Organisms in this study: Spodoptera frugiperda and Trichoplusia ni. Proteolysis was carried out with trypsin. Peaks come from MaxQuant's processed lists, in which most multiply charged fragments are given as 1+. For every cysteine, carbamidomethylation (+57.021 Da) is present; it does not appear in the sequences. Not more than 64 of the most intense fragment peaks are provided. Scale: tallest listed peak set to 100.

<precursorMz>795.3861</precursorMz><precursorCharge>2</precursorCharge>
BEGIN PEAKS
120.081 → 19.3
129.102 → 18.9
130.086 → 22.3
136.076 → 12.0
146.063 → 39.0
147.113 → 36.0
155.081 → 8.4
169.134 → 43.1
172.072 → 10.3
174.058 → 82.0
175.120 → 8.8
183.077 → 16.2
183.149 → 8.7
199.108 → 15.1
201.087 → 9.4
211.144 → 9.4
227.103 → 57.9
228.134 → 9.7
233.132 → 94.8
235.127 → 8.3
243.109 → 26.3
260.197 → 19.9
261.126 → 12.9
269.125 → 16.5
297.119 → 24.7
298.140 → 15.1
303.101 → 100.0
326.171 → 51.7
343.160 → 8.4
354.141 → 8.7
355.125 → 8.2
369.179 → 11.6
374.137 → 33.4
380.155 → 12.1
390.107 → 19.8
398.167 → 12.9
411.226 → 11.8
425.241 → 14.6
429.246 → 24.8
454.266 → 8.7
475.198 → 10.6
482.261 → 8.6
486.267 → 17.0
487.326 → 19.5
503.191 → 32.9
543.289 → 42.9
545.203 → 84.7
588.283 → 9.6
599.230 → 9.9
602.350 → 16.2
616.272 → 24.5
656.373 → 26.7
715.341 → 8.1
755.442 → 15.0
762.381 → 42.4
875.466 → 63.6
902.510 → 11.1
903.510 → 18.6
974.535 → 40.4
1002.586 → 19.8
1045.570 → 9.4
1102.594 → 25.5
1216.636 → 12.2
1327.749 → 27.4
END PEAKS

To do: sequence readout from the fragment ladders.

A neutral mass of 1588.758 Da follows from the precursor at m/z 795.3861 with charge 2+.

y fragments, read from the C-terminus, starting with one water and one proton (19.018):
y1 147.113: +128.095 = K
y2 260.197: +113.084 = L/I
y4 487.326: +227.129 = a gap that may be A + R, or L/I + N, or Q + V (this step gives no order)
y5 602.350: +115.024 = D
y6 762.381: +160.031 = C(+57.02)
y7 875.466: +113.085 = L/I
y8 974.535: +99.069 = V
y9 1045.570: +71.035 = A
y10 1102.594: +57.024 = G
y11 1216.636: +114.042 = N
Step from the final y ion to the whole peptide (MH+): 373.13 = an open gap

Start at 1.007 (a proton) and follow the b series from the N-terminus:
b1 174.058: +173.051 = M with the terminal +42.01
b2 303.101: +129.043 = E
b3 374.137: +71.036 = A
b5 545.203: +171.066 = a gap that may be G + N (this step gives no order)

What the steps support is (ac)-MEANGAVLCD(227.129 Da)LK; they leave the rest open. Mass does not tell L from I, so L stands for either.

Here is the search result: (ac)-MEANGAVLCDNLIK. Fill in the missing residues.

227.129: NL, 227.127 by calculation
Whole peptide: calculated 1588.759 Da, measured 1588.758.

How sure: high
Peaks accounted for:
y1-H2O: 129.102
y1-NH3: 130.086
a1: 146.063
y1: 147.113
internal NG: 172.072
b1: 174.058
internal EA-H2O: 183.077
internal EA: 201.087
internal NL: 228.134
internal ANG: 243.109
y2: 260.197
b2: 303.101
internal DNL: 343.160
b3: 374.137
internal CDN: 390.107
y4: 487.326
internal LCDN: 503.191
y10-NH3 2+: 543.289
b5: 545.203
y5: 602.350
y6: 762.381
y7: 875.466
y8: 974.535
y9: 1045.570
y10: 1102.594
y11: 1216.636